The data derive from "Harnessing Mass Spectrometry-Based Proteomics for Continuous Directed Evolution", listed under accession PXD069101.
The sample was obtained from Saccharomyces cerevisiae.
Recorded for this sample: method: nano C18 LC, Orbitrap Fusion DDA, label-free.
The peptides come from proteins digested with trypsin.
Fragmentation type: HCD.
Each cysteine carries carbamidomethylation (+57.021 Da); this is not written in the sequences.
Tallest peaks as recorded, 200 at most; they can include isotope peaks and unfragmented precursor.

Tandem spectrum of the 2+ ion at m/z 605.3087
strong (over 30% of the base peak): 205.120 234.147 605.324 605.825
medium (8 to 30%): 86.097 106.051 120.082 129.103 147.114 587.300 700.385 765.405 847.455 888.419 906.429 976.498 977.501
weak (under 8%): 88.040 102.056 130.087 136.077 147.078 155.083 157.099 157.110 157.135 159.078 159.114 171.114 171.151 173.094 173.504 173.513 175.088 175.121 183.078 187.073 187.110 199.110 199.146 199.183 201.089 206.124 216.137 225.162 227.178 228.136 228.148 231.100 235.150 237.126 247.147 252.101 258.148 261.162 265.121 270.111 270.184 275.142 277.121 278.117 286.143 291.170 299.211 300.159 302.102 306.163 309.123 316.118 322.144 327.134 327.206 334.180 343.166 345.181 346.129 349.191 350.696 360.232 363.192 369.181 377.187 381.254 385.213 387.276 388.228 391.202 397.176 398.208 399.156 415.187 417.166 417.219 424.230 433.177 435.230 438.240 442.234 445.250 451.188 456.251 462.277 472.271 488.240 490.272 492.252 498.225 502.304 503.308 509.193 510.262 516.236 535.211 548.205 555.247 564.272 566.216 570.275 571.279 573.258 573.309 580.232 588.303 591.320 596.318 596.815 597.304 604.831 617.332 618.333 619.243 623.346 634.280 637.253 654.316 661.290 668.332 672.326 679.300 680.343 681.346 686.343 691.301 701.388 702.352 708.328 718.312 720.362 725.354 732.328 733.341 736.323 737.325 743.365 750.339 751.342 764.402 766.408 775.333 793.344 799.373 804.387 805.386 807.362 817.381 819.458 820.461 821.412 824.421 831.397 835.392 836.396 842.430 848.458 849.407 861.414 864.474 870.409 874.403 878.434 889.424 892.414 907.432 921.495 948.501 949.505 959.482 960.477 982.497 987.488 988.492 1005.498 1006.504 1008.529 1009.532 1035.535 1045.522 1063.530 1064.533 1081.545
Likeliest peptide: GVLGYTEDAVVS, high
PTMs: none
Monoisotopic mass: 1208.5925 Da
Error: +8.6 ppm
Matched intensity: 27%
Cleavages seen: 10 of 11
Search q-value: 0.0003
Precursor neutral mass: 1208.603 Da
Residues whose order the peaks leave open: G1-V2
Assignments: immonium L/I (86.097), y1-H2O (88.040), immonium E (102.056), y1 (106.051), a2 (129.103), immonium Y (136.077), b2 (157.099), y2-H2O (187.110), y2 (205.120), y2 isotope (206.124), b3 (270.184), int DAV (286.143), a4 (299.211), int EDA (316.118), int GYT (322.144), b4 (327.206), int LGY (334.180), int TED (346.129), int DAVV (385.213), int EDAV (415.187), int TEDA (417.166), int LGYT (435.230), int GYTE (451.188), a5 (462.277), b5 (490.272), int YTED (509.193), b6-H2O (573.309), b6 (591.320), b7-H2O (702.352), b7 (720.362), b8-H2O (817.381), b8 (835.392), b8 isotope (836.396), a9 (878.434), b9-H2O (888.419), b9-H2O isotope (889.424), b9 (906.429), b9 isotope (907.432), a10 (977.501), b10-H2O (987.488), b10-H2O isotope (988.492), b10 (1005.498), b10 isotope (1006.504)